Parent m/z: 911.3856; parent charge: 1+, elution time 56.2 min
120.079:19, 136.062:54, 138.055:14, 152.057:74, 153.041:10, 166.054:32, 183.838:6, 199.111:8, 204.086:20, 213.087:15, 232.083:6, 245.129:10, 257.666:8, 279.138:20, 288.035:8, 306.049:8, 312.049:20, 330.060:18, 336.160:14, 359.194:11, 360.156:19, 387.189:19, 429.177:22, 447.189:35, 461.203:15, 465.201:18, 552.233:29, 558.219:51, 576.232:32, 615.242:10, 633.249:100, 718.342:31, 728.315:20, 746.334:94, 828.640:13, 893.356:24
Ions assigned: {"y1": 166.054, "y2": 279.138, "y3": 336.160, "y4": 465.201, "y5": 552.233, "b2": 213.087, "b3": 360.156, "b4": 447.189, "b5": 576.232, "b6": 633.249, "b7": 746.334, "b4-H2O": 429.177, "b5-H2O": 558.219, "b6-H2O": 615.242, "b7-H2O": 728.315, "a7": 718.342, "PF internal": 245.129, "SEGI internal": 387.189, "PFSE internal": 461.203, "immonium F": 120.079}
Candidate: DPFSEGIM(+15.99)
Confidence in the match: 0.99
Lower-ranked matches: -
Modifications: oxidation on M8
Formula: C39H58N8O15S
Explained intensity: 67%
Backbone bonds with an ion: 6 of 7
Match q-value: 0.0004
Organism: Homo sapiens
Precursor neutral mass: 910.378 Da
Order taken from the database: D1-P2

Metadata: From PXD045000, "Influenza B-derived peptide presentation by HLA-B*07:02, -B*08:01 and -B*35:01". Taxon: Homo sapiens. Conditions of this sample: strain: C1R.B*35:01; material: B-lymphoblastoid cells; genotype: transfected with HLA-B*35:01; treatment: uninfected; extract: HLA class I peptides immunopurified with W6/32 antibody; fraction: pool 2. Note that the peptides were measured with no protease digestion. The spectra were recorded on Q Exactive.